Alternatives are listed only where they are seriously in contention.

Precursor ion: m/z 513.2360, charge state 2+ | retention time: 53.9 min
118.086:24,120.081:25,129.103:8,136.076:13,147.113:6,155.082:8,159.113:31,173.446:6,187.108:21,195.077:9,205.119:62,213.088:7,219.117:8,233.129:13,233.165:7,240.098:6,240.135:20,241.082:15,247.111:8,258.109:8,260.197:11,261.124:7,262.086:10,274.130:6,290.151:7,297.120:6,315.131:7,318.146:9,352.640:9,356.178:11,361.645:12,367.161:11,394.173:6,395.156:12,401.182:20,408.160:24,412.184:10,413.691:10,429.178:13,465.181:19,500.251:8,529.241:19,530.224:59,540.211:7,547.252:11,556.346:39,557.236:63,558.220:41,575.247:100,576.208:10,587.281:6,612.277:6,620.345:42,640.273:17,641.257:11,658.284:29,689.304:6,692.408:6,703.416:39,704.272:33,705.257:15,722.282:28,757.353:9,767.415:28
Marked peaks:
b5: 575.247
b5-H2O: 557.236
y2: 205.119
b5-NH3: 558.220
b6-H2O: 704.272
b6-CH4SO: 658.284
b6: 722.282
y1: 118.086
internal PYM(+15.99): 408.160
y2-H2O: 187.108
internal GPYM(+15.99): 465.181
b6-NH3: 705.257
b2-NH3: 241.082
Y immonium: 136.076
internal PY-CO: 233.129
b4-NH3: 395.156
a5: 547.252
b4: 412.184
internal GPY: 318.146
b7-CH4SO: 757.353
internal M(+15.99)V: 247.111
internal GP: 155.082
internal M(+15.99)V-CO: 219.117
b2: 258.109
b3: 315.131
internal PY: 261.124
b4-H2O: 394.173
b2-H2O: 240.098
b3-H2O: 297.120
ID: QEGPYM(+15.99)VSV 99%
Mods: oxidation on M6
Calculated monoisotopic mass: 1024.4535 Da
Cleavages seen: 7 of 8
Species: Homo sapiens
Measured neutral mass: 1024.457 Da

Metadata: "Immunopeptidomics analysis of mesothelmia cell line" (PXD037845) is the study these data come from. Origin (species): Homo sapiens. Protease: none. Data were collected on Orbitrap Fusion.